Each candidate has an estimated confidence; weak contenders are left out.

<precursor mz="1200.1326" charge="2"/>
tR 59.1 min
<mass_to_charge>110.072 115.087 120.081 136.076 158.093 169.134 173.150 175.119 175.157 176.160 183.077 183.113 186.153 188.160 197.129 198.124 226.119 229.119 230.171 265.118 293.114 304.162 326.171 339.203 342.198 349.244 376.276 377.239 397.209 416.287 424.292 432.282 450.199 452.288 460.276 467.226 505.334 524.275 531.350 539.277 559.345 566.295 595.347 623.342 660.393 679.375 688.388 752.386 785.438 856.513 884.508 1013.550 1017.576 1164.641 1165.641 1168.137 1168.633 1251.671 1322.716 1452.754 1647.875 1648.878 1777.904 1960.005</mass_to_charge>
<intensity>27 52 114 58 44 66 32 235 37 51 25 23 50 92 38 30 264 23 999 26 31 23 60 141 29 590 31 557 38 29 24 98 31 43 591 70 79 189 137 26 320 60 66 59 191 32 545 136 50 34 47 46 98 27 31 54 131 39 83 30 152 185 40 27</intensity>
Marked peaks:
- F immonium, 120.081
- Y immonium, 136.076
- y1-NH3, 158.093
- y1, 175.119
- cleaved tag, 230.171
- y2, 304.162
- internal VEP, 326.171
- internal PQL, 339.203
- a1, 349.244
- b1, 377.239
- internal PVEA, 397.209
- y3-NH3, 450.199
- internal PQLL, 452.288
- b2-CH4SO, 460.276
- y3, 467.226
- b2, 524.275
- b3-CH4SO, 559.345
- y4, 566.295
- a3, 595.347
- b3, 623.342
- y5, 679.375
- b4-CH4SO, 688.388
- b4, 752.386
- b5-CH4SO, 785.438
- b6-CH4SO, 884.508
- b7-CH4SO, 1013.550
- y8, 1017.576
- y9, 1164.641
- y9 M+1, 1165.641
- p-CH4SO++, 1168.137
- p-CH4SO++ M+1, 1168.633
- y10, 1251.671
- y11, 1322.716
- y14, 1647.875
- y14 M+1, 1648.878
Putative peptide: [TMT6plex]-FM[Oxidation]VEPVEASFPQLLVYER 99%
Calculated mass: 2398.2446 Da
Precursor mass error: +2.5 ppm
Explained intensity: 78%
Backbone bonds with an ion: 13 of 17
From protein: Methyltransferase-like protein 22 (Mettl22, Q8R1C6)
Position in protein: 361-378
Measured neutral mass: 2398.251 Da
Residues the ladder does not order: P5-E7, P11-L13

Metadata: In terms of species, the sample is from Mus musculus. Recorded for this sample: strain: C57BL/6 background; material: tibialis anterior muscle; health: mixed: healthy and Duchenne muscular dystrophy models; multiplexed genotypes: wild type, mdx, mdx52 (3 mice each); fraction: IEF fraction 37. Cleaved with trypsin. Instrument used: Q Exactive. Fragmentation used: HCD.